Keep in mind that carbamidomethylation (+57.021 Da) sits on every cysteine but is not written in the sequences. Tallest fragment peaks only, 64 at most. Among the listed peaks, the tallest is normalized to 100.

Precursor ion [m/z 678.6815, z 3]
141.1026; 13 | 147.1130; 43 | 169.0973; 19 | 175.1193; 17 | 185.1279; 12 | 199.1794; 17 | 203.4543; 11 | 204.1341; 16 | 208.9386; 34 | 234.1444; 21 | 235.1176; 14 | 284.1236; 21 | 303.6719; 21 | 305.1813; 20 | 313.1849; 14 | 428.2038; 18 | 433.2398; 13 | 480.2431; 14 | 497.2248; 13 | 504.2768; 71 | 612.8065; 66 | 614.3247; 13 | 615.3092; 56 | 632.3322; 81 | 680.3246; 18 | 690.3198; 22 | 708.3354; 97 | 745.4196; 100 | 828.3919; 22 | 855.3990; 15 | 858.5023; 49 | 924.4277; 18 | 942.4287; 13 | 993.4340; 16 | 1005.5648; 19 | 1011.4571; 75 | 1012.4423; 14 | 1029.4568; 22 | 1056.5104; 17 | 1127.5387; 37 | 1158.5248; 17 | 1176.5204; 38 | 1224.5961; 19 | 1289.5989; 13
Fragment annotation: 147.11 y1; 234.14 y2; 305.18 y3; 433.24 y4; 504.28 y5; 632.33 y6; 745.42 y7; 858.50 y8; 1005.56 y9; 235.12 b2; 708.34 b7; 855.40 b8; 428.20 b8^2; 942.43 b9; 1029.46 b10; 1176.52 b11; 1289.60 b12; 614.32 y6-H2O; 615.31 y6-NH3; 690.32 b7-H2O; 924.43 b9-H2O; 1011.46 b10-H2O; 1158.52 b11-H2O; 313.18 LQA internal
Likeliest peptide: HPLSASDFSSFLLQAQASK
Match probability: 99%
Other possibilities: none in contention
Calculated monoisotopic mass: 2033.0218 Da | Cleavages seen: 13 of 18 | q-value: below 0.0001

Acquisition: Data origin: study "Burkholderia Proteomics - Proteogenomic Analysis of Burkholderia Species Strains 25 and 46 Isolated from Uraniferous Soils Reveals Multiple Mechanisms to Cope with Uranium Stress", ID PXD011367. This sample is of Burkholderia sp. H5.7(2011) origin. Sample conditions: strain: SRS-46; genome: SAMN08567954; material: cells; treatment: uranyl nitrate; dose: 1000 µM uranium; time: 1 day; medium: 4 M medium with 0.04% yeast extract. The protein sample was treated with trypsin for digestion. The instrument in this experiment was Q Exactive.